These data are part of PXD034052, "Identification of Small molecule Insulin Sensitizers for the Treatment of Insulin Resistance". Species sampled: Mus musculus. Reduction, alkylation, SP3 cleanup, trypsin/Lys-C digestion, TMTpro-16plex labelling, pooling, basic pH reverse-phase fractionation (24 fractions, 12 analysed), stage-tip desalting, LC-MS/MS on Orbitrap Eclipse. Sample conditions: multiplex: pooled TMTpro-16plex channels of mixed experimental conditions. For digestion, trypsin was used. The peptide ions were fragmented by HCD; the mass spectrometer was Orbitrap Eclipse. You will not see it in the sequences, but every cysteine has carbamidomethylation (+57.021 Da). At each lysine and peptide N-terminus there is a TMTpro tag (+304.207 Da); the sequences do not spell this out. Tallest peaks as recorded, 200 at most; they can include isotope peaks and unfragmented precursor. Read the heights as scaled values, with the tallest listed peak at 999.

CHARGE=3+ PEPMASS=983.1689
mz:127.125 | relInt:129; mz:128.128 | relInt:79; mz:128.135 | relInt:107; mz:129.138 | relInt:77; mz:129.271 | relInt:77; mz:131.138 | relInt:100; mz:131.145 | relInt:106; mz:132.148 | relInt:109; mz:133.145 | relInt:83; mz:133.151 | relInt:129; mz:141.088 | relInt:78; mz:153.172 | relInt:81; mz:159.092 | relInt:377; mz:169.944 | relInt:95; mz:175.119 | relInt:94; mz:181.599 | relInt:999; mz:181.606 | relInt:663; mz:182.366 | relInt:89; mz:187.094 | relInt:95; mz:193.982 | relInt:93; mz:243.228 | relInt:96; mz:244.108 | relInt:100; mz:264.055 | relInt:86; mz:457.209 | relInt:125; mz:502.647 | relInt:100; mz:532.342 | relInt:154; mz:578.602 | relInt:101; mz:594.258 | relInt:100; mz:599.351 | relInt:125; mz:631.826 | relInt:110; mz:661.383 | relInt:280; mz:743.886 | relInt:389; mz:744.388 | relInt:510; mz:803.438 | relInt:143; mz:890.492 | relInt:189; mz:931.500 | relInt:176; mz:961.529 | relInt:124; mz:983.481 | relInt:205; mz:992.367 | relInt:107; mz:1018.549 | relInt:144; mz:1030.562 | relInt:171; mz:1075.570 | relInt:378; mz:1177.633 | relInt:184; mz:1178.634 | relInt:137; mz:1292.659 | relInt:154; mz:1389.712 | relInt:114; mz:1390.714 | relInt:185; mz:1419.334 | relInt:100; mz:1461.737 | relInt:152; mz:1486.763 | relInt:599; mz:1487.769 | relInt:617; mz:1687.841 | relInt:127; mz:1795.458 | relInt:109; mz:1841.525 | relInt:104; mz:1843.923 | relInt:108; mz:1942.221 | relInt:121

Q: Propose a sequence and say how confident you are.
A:
* NLETQAGGWAEPPDFVQNSVQLSR (confidence 0.99)

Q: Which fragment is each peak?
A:
y1: 175.119
y7: 803.438
y8: 931.500
y9: 1030.562
y10: 1177.633
y11: 1292.659
y12: 1389.712
y13: 1486.763
y13++: 743.886
b2: 532.342
b3: 661.383
b5: 890.492
b6: 961.529
b7: 1018.549
b8: 1075.570
b11: 1461.737
internal GW: 244.108
internal PPDF: 457.209
W immonium: 159.092
reporter ion: 127.125
reporter ion: 128.128
reporter ion: 128.135
reporter ion: 129.138
reporter ion: 131.138
reporter ion: 131.145
reporter ion: 132.148
reporter ion: 133.145
reporter ion: 133.151
y13++ 13C: 744.388
y10 13C: 1178.634
y12 13C: 1390.714
y13 13C: 1487.769

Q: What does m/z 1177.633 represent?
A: The ion y10 gives the peak at m/z 1177.633; it corresponds to the last 10 residues (FVQNSVQLSR), charge 1+.